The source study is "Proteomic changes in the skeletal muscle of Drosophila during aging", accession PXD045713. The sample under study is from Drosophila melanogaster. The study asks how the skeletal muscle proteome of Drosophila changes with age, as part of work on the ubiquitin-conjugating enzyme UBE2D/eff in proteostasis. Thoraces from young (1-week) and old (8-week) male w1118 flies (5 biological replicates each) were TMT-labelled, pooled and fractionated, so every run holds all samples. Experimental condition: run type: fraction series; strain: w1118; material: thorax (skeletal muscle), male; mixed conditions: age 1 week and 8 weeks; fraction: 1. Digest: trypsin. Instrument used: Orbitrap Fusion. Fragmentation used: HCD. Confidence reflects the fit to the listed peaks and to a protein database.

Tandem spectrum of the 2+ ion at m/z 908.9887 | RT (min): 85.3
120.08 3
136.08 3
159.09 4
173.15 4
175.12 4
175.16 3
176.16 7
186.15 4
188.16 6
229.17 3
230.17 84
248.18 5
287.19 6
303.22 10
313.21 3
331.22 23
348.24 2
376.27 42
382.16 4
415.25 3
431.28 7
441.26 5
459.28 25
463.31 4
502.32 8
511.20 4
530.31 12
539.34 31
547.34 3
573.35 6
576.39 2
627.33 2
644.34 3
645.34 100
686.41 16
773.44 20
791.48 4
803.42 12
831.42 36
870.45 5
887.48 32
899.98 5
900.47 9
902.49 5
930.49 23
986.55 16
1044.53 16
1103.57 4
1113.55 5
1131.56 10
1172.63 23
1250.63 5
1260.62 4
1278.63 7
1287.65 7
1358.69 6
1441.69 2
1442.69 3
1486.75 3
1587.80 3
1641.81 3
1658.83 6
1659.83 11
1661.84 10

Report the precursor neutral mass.
Applying (m/z − 1.00728) × 2 yields 1815.963 Da.

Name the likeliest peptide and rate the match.
(+229.16)-TQADWVNSFYK(+229.16)
Posterior probability: 99%
Alternative assignments: none in contention

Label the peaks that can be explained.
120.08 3 imm. F
136.08 3 imm. Y
159.09 4 imm. W
173.15 4 unknown
175.12 4 unknown
175.16 3 unknown
176.16 7 unknown
186.15 4 unknown
188.16 6 unknown
229.17 3 unknown
230.17 84 cleaved tag
248.18 5 unknown
287.19 6 unknown
303.22 10 a1
313.21 3 unknown
331.22 23 b1
348.24 2 unknown
376.27 42 y1
382.16 4 unknown
415.25 3 unknown
431.28 7 a2
441.26 5 b2-H2O
459.28 25 b2
463.31 4 unknown
502.32 8 a3
511.20 4 unknown
530.31 12 b3
539.34 31 y2
547.34 3 unknown
573.35 6 unknown
576.39 2 unknown
627.33 2 b4-H2O
644.34 3 y8++
645.34 100 b4
686.41 16 y3
773.44 20 y4
791.48 4 unknown
803.42 12 a5
831.42 36 b5
870.45 5 y5-NH3
887.48 32 y5
899.98 5 precursor-H2O++
900.47 9 precursor-NH3++
902.49 5 a6
930.49 23 b6
986.55 16 y6
1044.53 16 b7
1103.57 4 a8
1113.55 5 b8-H2O
1131.56 10 b8
1172.63 23 y7
1250.63 5 a9
1260.62 4 b9-H2O
1278.63 7 b9
1287.65 7 y8
1358.69 6 y9
1441.69 2 b10
1442.69 3 b10 M+1
1486.75 3 y10
1587.80 3 unknown
1641.81 3 unknown
1658.83 6 unknown
1659.83 11 unknown
1661.84 10 unknown

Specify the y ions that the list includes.
y1, y2, y3, y4, y5, y6, y7, y8, y9 and y10.